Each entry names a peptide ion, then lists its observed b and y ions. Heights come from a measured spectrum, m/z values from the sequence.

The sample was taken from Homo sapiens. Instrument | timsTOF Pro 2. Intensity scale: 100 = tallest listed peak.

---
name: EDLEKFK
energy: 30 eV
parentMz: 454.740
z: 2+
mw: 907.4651
peaks:
  - mz: 294.181
    intensity: 74
    ann: "y(2)"
  - mz: 358.161
    intensity: 57
    ann: "b(3)"
  - mz: 422.276
    intensity: 45
    ann: "y(3)"
  - mz: 551.319
    intensity: 87
    ann: "y(4)"
  - mz: 615.298
    intensity: 24
    ann: "b(5)"
  - mz: 664.403
    intensity: 100
    ann: "y(5)"
  - mz: 762.367
    intensity: 47
    ann: "b(6)"
  - mz: 779.430
    intensity: 47
    ann: "y(6)"

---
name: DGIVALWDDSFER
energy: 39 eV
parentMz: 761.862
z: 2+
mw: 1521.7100
peaks:
  - mz: 286.140
    intensity: 72
    ann: "b(3)"
  - mz: 456.245
    intensity: 78
    ann: "b(5)"
  - mz: 569.329
    intensity: 47
    ann: "b(6)"
  - mz: 653.289
    intensity: 57
    ann: "y(5)"
  - mz: 768.316
    intensity: 21
    ann: "y(6)"
  - mz: 954.395
    intensity: 50
    ann: "y(7)"
  - mz: 1067.479
    intensity: 38
    ann: "y(8)"
  - mz: 1138.516
    intensity: 100
    ann: "y(9)"
  - mz: 1237.585
    intensity: 29
    ann: "y(10)"

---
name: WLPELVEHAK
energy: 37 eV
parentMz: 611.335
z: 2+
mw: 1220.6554
peaks:
  - mz: 355.209
    intensity: 36
    ann: "y(3)"
  - mz: 484.251
    intensity: 42
    ann: "y(4)"
  - mz: 583.320
    intensity: 40
    ann: "y(5)"
  - mz: 696.404
    intensity: 51
    ann: "y(6)"
  - mz: 825.446
    intensity: 45
    ann: "y(7)"
  - mz: 922.499
    intensity: 100
    ann: "y(8)"
  - mz: 1035.583
    intensity: 45
    ann: "y(9)"
  - mz: 1075.557
    intensity: 32
    ann: "b(9)"

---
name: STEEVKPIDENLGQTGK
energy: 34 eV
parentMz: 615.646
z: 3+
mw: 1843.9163
peaks:
  - mz: 305.182
    intensity: 80
    ann: "y(3)"
  - mz: 318.130
    intensity: 8
    ann: "b(3)"
  - mz: 359.198
    intensity: 8
    ann: "y(7) 2+"
  - mz: 386.198
    intensity: 58
    ann: "b(7) 2+"
  - mz: 433.241
    intensity: 50
    ann: "y(4)"
  - mz: 447.172
    intensity: 59
    ann: "b(4)"
  - mz: 490.262
    intensity: 65
    ann: "y(5)"
  - mz: 500.253
    intensity: 100
    ann: "b(9) 2+"
  - mz: 546.241
    intensity: 89
    ann: "b(5)"
  - mz: 586.301
    intensity: 83
    ann: "y(11) 2+"
  - mz: 603.346
    intensity: 72
    ann: "y(6)"
  - mz: 650.349
    intensity: 99
    ann: "y(12) 2+"
  - mz: 678.338
    intensity: 27
    ann: "b(12) 2+"
  - mz: 699.883
    intensity: 39
    ann: "y(13) 2+"
  - mz: 717.389
    intensity: 11
    ann: "y(7)"
  - mz: 764.404
    intensity: 73
    ann: "y(14) 2+"
  - mz: 828.926
    intensity: 60
    ann: "y(15) 2+"
  - mz: 846.432
    intensity: 67
    ann: "y(8)"
  - mz: 879.449
    intensity: 50
    ann: "y(16) 2+"
  - mz: 884.472
    intensity: 21
    ann: "b(8)"
  - mz: 961.458
    intensity: 66
    ann: "y(9)"
  - mz: 999.499
    intensity: 74
    ann: "b(9)"
  - mz: 1074.543
    intensity: 42
    ann: "y(10)"
  - mz: 1128.542
    intensity: 56
    ann: "b(10)"
  - mz: 1171.595
    intensity: 52
    ann: "y(11)"
  - mz: 1242.585
    intensity: 27
    ann: "b(11)"
  - mz: 1299.690
    intensity: 56
    ann: "y(12)"

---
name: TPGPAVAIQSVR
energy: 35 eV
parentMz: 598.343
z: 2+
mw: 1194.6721
peaks:
  - mz: 361.219
    intensity: 38
    ann: "y(3)"
  - mz: 489.278
    intensity: 35
    ann: "y(4)"
  - mz: 523.287
    intensity: 100
    ann: "b(6)"
  - mz: 673.399
    intensity: 93
    ann: "y(6)"
  - mz: 707.409
    intensity: 58
    ann: "b(8)"
  - mz: 835.467
    intensity: 25
    ann: "b(9)"

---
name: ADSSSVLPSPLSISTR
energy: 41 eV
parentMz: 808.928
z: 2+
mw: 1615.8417
peaks:
  - mz: 448.167
    intensity: 15
    ann: "b(5)"
  - mz: 547.236
    intensity: 42
    ann: "b(6)"
  - mz: 660.320
    intensity: 30
    ann: "b(7)"
  - mz: 676.399
    intensity: 31
    ann: "y(6)"
  - mz: 757.373
    intensity: 46
    ann: "b(8)"
  - mz: 773.452
    intensity: 69
    ann: "y(7)"
  - mz: 844.405
    intensity: 31
    ann: "b(9)"
  - mz: 860.484
    intensity: 38
    ann: "y(8)"
  - mz: 957.536
    intensity: 100
    ann: "y(9)"
  - mz: 1070.620
    intensity: 50
    ann: "y(10)"
  - mz: 1141.573
    intensity: 21
    ann: "b(12)"
  - mz: 1169.689
    intensity: 12
    ann: "y(11)"